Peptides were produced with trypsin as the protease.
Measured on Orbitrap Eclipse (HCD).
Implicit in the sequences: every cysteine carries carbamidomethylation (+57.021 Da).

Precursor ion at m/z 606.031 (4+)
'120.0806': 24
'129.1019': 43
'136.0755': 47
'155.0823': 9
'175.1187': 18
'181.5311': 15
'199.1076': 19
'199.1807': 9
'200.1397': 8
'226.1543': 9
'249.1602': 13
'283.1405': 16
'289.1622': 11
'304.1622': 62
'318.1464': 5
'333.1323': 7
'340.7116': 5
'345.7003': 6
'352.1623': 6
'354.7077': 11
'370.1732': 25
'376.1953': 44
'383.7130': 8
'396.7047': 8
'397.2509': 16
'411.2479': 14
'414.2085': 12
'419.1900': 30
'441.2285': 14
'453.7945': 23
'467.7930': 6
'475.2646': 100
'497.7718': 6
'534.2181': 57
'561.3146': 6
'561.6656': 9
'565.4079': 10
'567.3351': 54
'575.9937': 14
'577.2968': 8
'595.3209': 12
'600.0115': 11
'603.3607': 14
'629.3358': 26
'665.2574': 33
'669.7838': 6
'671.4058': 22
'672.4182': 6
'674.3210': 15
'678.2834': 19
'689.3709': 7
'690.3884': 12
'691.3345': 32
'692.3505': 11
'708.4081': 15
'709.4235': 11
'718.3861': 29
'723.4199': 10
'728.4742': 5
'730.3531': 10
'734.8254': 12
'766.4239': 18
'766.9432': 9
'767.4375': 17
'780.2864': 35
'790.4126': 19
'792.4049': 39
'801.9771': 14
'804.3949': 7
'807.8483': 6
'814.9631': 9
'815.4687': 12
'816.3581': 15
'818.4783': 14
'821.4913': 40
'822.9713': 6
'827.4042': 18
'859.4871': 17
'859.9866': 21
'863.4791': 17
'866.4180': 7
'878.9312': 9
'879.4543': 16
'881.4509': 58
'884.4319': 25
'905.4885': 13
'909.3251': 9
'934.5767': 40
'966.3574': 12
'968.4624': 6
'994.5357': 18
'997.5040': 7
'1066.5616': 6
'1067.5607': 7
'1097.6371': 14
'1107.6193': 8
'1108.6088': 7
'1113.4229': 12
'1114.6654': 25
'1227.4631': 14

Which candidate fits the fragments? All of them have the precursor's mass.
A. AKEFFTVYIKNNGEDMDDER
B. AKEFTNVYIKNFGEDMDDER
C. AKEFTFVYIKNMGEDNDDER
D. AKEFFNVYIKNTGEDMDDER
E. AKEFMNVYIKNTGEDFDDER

AKEFTNVYIKNFGEDMDDER (B). The counts of b and y ions that match are 11 for A, 19 for B, 6 for C, 11 for D and 5 for E.

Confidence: 0.99
Assigned peaks: immonium F at 120.08; immonium Y at 136.08; y1 at 175.12; b2 at 200.14; y2 at 304.16; y5^2 at 333.13; y3 at 419.19; y4 at 534.22; b5 at 577.30; y5 at 665.26; b6-NH3 at 674.32; y11^2 at 678.28; y12^2 at 734.83; y6 at 780.29; b7 at 790.41; y13-NH3^2 at 807.85; y13^2 at 816.36; b15^2 at 878.93; y7 at 909.33; y8 at 966.36; b9 at 1066.56; b9 M+1 at 1067.56; y9 at 1113.42; y10 at 1227.46
Another precursor seems to contribute: KITSQIFIGPTYYQR (3+, m/z 605.66): y5 at 730.35; b7 at 818.48; y6 at 827.40; y7 at 884.43